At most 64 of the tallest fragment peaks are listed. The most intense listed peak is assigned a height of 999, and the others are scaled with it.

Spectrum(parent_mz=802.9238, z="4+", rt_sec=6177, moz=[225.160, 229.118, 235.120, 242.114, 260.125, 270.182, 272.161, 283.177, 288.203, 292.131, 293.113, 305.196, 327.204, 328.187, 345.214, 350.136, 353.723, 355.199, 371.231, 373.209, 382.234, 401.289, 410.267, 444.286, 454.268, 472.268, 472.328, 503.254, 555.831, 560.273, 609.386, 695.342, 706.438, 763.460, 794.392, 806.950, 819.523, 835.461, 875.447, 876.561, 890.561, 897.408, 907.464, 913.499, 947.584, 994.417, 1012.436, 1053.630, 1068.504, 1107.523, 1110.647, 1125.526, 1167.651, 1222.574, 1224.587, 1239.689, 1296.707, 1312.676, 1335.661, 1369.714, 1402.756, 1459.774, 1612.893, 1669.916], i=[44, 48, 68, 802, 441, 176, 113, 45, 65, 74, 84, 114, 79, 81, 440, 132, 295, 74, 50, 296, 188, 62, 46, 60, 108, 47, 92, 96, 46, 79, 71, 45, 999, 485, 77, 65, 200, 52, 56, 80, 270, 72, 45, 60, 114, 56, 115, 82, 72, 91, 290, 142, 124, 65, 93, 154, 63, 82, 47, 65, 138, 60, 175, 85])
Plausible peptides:
* TTGIVLDSGDGVSH[Carbamidomethyl]TVPIYEGYALPHAILR (0.50)
* TTGIVLD[Carbamidomethyl]SGDGVSHTVPIYEGYALPHAILR (0.05)
* TTGIVLDSGD[Carbamidomethyl]GVSHTVPIYEGYALPHAILR (0.05)
Positional isomers that this scan does not fully resolve.
Observed mass: 3207.666 Da
Annotated peaks for the leading candidate:
229.118 int. LD
235.120 int. PH
242.114 b_3-H2O
260.125 b_3
270.182 int. GIV
272.161 int. TGI
288.203 y_2
292.131 int. GYA
293.113 int. YE
305.196 y_5++
328.187 int. VLD
345.214 a_4
350.136 int. YEG
353.723 y_6++
355.199 b_4-H2O
371.231 int. TGIV
373.209 b_4
401.289 y_3
410.267 y_7++
454.268 b_5-H2O
472.328 y_4
503.254 int. PIYE
555.831 y_10++
560.273 int. PIYEG
609.386 y_5
706.438 y_6
806.950 y_14++
819.523 y_7
875.447 y_24+++
890.561 y_8
1053.630 y_9
1110.647 y_10
1239.689 y_11
1312.676 y_24++
1402.756 y_12
1612.893 y_14

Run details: The origin of the sample is Bombyx mori. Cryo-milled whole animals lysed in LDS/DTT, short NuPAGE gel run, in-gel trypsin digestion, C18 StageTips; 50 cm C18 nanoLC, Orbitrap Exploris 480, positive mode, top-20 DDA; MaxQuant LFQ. Recorded for this sample: material: whole animal; time: pupa, day 3 post-pupation; stage: pupa. The protease used was trypsin. Fragmentation: HCD; instrument: Orbitrap Exploris 480.